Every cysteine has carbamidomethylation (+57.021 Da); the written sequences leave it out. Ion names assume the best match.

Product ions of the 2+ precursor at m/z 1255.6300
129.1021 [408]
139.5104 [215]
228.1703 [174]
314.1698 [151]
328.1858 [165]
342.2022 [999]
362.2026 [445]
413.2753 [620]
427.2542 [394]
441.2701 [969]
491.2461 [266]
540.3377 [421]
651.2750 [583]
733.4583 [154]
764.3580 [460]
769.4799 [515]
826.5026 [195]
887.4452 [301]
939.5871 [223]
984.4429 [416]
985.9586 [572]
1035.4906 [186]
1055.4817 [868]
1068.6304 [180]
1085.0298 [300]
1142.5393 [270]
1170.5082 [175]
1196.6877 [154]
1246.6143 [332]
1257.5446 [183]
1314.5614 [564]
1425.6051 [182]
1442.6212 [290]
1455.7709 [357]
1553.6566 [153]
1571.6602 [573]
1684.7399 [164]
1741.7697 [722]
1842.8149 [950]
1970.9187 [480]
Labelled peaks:
  362.2026 y3 +SQK
  491.2461 y4 +E
  651.2750 y5 +C
  764.3580 y6 +L
  984.4429 y8 +GY
  1055.4817 y9 +A
  1170.5082 y10 +D
  1257.5446 y11 +S
  1314.5614 y12 +G
  1442.6212 y13 +Q
  1571.6602 y14 +E
  1684.7399 y15 +I
  1741.7697 y16 +G
  1842.8149 y17 +T
  1970.9187 y18 +K
  985.9586 y18^2
  1035.4906 y19^2 +V
  1085.0298 y20^2 +V
  1142.5393 y21^2 +D
  342.2022 b3 +IID
  441.2701 b4 +V
  540.3377 b5 +V
  769.4799 b7 +KT
  826.5026 b8 +G
  939.5871 b9 +I
  1068.6304 b10 +E
  1196.6877 b11 +Q
  1455.7709 b14 +GSD
  129.1021 y1-18
  1425.6051 y13-17
  1553.6566 y14-18
  413.2753 a4
  1246.6143 prec-18^2
  228.1703 internal-VK
  314.1698 internal-DVV
  328.1858 internal-IDV
  427.2542 internal-IDVV
Rank 1: IIDVVKTGIEQGSDAGYLCESQK (near certain)
Molecular formula: C107H176N28O39S
Mass error: +3.4 ppm
Intensity explained: 96%
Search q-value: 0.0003
Source protein: Trifunctional enzyme subunit alpha, mitochondrial (HADHA, P40939)
Taxon: Homo sapiens
Residues the ladder does not order: G16-Y17, S21-K23

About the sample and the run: The specimen is from Homo sapiens. Digestion protease: trypsin. The spectra come from Q Exactive, and fragmentation was by HCD.